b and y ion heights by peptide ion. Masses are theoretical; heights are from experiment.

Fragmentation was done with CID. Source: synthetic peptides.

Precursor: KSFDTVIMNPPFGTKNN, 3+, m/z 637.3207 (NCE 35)
(1036.5132,36) b9
(988.4847,10) y9
(922.4703,9) b8
(891.4300,4) y16 2+
(889.4507,15) b16 2+
(874.4418,17) y8
(847.9140,2) y15 2+
(832.4293,7) b15 2+
(791.4298,14) b7
(777.3890,24) y7
(774.3798,4) y14 2+
(768.3818,6) b14 2+
(717.8579,2) b13 2+
(716.8663,2) y13 2+
(689.3472,8) b12 2+
(680.3362,6) y6
(678.3457,8) b6
(666.3425,2) y12 2+
(616.8082,7) y11 2+
(615.8130,7) b11 2+
(579.2773,9) b5
(567.2866,14) b10 2+
(560.2662,7) y10 2+
(533.2678,8) y5
(518.7603,9) b9 2+
(494.7460,10) y9 2+
(478.2296,2) b4
(476.2463,2) y4
(461.7388,4) b8 2+
(437.7245,100) y8 2+
(396.2185,2) b7 2+
(389.1981,3) y7 2+
(375.1987,3) y3
(363.2027,2) b3
(340.6718,3) y6 2+
(247.1037,1) y2

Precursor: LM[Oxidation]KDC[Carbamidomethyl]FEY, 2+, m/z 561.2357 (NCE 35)
(1008.3801,3) y7
(940.3903,22) b7
(861.3447,21) y6
(811.3477,20) b6
(733.2498,3) y5
(664.2793,8) b5
(618.2228,5) y4
(504.6937,6) y7 2+
(504.2487,12) b4
(470.6988,100) b7 2+
(458.1922,5) y3
(431.1760,3) y6 2+
(406.1775,11) b6 2+
(389.2217,8) b3
(332.6433,2) b5 2+
(311.1237,6) y2
(261.1267,7) b2
(252.6280,2) b4 2+
(182.0812,26) y1

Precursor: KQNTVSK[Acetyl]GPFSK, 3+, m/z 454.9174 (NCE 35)
(885.4789,2) b8
(828.4574,2) b7
(792.4250,92) y7
(705.3930,12) y6
(658.3519,5) b6
(617.8250,17) y11 2+
(608.8196,17) b11 2+
(571.3198,42) b5
(565.3036,7) b10 2+
(553.7957,5) y10 2+
(535.2875,52) y5
(496.7742,3) y9 2+
(478.2660,15) y4
(472.2514,44) b4
(446.2504,24) y8 2+
(443.2431,37) b8 2+
(414.7323,17) b7 2+
(396.7162,100) y7 2+
(381.2133,3) y3
(371.2037,6) b3
(353.2001,9) y6 2+
(329.6796,12) b6 2+
(286.1635,54) b5 2+
(268.1474,7) y5 2+
(257.1608,2) b2
(239.6366,8) y4 2+
(236.6293,6) b4 2+
(234.1448,4) y2
(147.1128,3) y1

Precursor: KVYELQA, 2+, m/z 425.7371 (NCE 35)
(761.4192,49) b6
(633.3607,57) b5
(623.3035,6) y5
(520.2766,26) b4
(460.2402,8) y4
(391.2340,20) b3
(381.2133,100) b6 2+
(331.1976,12) y3
(317.1840,6) b5 2+
(260.6419,1) b4 2+
(228.1707,7) b2
(218.1135,12) y2

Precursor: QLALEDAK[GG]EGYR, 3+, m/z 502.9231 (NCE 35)
(952.4483,1) y7
(837.4213,3) y6
(766.3842,8) y5
(741.3777,11) b7
(689.8517,3) y11 2+
(670.3406,6) b6
(666.8251,2) b11 2+
(633.3097,44) y10 2+
(597.7911,27) y9 2+
(556.7828,2) b9 2+
(555.3137,2) b5
(541.2491,58) y8 2+
(524.2463,100) y4
(492.2614,5) b8 2+
(476.7278,56) y7 2+
(426.2711,3) b4
(419.2143,64) y6 2+
(395.2037,68) y3
(383.6957,44) y5 2+
(338.1823,10) y2
(313.1870,3) b3
(262.6268,1) y4 2+
(242.1499,4) b2
(198.1055,4) y3 2+
(175.1190,6) y1